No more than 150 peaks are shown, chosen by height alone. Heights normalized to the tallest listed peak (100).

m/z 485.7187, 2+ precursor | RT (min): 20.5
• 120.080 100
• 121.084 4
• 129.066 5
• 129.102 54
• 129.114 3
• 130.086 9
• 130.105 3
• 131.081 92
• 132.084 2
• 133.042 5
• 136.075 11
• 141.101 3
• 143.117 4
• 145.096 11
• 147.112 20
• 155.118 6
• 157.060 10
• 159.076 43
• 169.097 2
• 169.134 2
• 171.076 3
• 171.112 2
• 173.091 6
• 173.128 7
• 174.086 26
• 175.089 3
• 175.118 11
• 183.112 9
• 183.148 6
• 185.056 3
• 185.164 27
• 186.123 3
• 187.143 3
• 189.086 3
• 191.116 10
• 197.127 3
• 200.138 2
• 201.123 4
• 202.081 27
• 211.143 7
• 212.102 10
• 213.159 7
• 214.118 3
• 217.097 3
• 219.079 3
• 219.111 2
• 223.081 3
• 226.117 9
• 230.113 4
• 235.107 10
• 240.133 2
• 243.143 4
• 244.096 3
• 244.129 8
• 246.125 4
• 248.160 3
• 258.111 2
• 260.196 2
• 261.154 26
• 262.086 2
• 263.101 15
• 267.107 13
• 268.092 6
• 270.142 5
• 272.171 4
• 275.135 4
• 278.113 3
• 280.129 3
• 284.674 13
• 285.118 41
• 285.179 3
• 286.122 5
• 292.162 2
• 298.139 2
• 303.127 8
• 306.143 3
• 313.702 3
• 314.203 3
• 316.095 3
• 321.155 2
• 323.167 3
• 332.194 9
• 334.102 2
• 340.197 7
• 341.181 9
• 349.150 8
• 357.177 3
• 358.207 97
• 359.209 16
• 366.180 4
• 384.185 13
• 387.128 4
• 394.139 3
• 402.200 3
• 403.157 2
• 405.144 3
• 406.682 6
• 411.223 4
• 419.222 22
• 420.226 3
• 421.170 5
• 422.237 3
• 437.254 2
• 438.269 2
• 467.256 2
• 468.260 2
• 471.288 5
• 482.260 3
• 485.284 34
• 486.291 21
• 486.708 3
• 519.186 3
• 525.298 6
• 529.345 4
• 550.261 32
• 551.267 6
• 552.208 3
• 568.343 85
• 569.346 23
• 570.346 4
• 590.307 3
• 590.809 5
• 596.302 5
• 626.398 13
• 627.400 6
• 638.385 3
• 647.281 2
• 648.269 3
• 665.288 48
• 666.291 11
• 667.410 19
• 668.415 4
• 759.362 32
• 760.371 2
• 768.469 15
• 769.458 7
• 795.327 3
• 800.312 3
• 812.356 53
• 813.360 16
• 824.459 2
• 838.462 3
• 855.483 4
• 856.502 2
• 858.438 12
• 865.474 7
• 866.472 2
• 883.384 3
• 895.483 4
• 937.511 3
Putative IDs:
1. SAFDMSANK - 99%
Precursor error: +0.3 ppm; Cleavages seen: 7 of 8; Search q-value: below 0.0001; From protein: Fatty acid synthase (fasn-1, P91871); Location: 1554-1562
Peak annotations: 120.080 immonium F, 131.081 a2, 129.102 y1-H2O, 812.356 y7, 665.288 y6, 159.076 b2, 550.261 y5, 261.154 y2, 419.222 y4, 147.112 y1, 813.360 y7 iso1, 666.291 y6 iso1, 130.086 y1-NH3, 332.194 y3, 244.129 y2-NH3, 551.267 y5 iso1, 406.682 y7^2+, 421.170 b4, 121.084 immonium F iso1, 243.143 y2-H2O, 420.226 y4 iso1, 402.200 y4-NH3, 795.327 y7-NH3, 306.143 b3, 405.144 int. DMSA, 130.105 y1-H2O iso1, 552.208 b5, 394.139 int. FDM, 403.157 b4-H2O, 132.084 a2 iso1, 647.281 y6-H2O

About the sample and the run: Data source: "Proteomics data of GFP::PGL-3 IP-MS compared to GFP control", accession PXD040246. The sample material stems from Caenorhabditis elegans. Peptides were produced with trypsin as the protease. The mass spectrometer used was Orbitrap Exploris 480, with HCD as the fragmentation method.